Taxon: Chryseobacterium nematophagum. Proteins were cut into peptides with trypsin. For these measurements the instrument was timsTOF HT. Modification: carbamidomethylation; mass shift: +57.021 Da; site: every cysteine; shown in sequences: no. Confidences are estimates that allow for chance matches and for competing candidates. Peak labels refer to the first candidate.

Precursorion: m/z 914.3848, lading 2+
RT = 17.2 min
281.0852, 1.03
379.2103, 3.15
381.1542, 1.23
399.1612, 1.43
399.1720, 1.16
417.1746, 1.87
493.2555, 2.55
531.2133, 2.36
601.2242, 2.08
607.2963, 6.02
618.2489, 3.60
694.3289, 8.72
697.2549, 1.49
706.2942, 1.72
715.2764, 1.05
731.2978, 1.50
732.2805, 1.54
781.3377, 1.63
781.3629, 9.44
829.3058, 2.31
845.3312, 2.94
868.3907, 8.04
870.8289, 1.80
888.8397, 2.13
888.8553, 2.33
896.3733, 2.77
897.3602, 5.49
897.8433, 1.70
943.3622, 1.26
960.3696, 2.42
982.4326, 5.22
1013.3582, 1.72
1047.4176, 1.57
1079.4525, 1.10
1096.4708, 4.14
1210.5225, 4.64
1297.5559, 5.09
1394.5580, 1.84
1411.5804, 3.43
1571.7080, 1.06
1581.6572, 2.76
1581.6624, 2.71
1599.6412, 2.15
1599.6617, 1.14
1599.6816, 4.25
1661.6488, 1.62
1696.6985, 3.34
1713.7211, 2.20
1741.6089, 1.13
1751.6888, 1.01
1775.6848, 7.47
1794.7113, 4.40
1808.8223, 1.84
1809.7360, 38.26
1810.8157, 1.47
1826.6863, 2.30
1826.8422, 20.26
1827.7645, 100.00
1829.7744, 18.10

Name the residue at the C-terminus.
Arginine, symbol R.

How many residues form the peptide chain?
Its length is 17 residues.

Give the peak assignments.
379.2103: y3
493.2555: y4
607.2963: y5
694.3289: y6
781.3629: y7
868.3907: y8
982.4326: y9
1096.4708: y10
1210.5225: y11
1297.5559: y12
1411.5804: y13
706.2942: y13++
1599.6816: y15
1713.7211: y16
417.1746: b4
531.2133: b5
618.2489: b6
732.2805: b7
960.3696: b9
1047.4176: b10
1079.4525: y10-NH3
1394.5580: y13-NH3
1581.6624: y15-H2O
1696.6985: y16-NH3
399.1612: b4-H2O
601.2242: b6-NH3
715.2764: b7-NH3
829.3058: b8-NH3
943.3622: b9-NH3
1827.7645: precursor

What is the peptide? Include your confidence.
  NNSTNSNNNSSSNNGFR: 0.99

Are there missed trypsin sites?
No missed cleavages.

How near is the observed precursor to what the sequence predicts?
The theoretical value, m/z 914.3837, yields a relative error of +1.2 ppm.

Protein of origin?
Translation initiation factor IF-2 (D1632_09330, A0A3M7LAM7), residues 133 to 149.